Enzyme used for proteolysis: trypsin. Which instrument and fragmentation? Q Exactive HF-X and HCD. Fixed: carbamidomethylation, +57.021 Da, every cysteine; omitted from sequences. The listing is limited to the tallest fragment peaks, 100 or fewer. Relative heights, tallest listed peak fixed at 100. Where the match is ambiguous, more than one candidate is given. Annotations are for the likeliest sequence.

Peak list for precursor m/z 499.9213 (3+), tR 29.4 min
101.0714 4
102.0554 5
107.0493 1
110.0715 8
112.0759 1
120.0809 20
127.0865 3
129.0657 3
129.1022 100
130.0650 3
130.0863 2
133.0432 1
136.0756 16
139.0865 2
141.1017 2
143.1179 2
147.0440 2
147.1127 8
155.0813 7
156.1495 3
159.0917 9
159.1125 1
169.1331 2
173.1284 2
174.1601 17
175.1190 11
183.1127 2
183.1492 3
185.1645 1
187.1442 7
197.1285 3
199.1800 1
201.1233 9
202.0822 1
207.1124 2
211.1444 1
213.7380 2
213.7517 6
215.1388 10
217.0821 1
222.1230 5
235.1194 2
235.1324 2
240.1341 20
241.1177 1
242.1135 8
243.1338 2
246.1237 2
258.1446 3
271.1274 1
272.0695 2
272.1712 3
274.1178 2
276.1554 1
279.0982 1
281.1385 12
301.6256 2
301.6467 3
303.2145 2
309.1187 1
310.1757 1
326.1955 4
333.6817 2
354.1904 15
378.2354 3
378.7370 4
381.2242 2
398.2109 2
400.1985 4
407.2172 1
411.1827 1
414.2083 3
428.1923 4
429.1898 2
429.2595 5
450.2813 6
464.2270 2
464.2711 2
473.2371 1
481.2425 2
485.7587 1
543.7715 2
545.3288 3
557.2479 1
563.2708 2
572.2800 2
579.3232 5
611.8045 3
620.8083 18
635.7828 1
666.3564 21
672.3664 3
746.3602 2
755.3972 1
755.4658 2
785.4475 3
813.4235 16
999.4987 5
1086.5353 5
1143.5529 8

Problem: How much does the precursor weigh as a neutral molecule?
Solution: 1496.742 Da = 3 × (m/z − 1.00728).

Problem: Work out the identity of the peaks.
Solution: [(666.3564, "y5"), (120.0809, "Imm-F"), (240.1341, "b2-H2O"), (620.8083, "y10 2+"), (813.4235, "y6"), (175.1190, "y1"), (159.0917, "Imm-W"), (1143.5529, "y9"), (242.1135, "internal PGS"), (450.2813, "y3"), (102.0554, "a1"), (999.4987, "y7"), (579.3232, "y4"), (1086.5353, "y8"), (428.1923, "internal PGSW"), (611.8045, "y10-H2O 2+"), (414.2083, "y10 3+"), (258.1446, "b2"), (563.2708, "y9-H2O 2+"), (543.7715, "y8 2+"), (572.2800, "y9 2+"), (303.2145, "y2"), (481.2425, "b5-H2O"), (333.6817, "y5 2+"), (398.2109, "y6-H2O 2+"), (241.1177, "b2-NH3"), (407.2172, "y6 2+")]

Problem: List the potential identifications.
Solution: EKPGSWFSEFKR (confidence 0.98)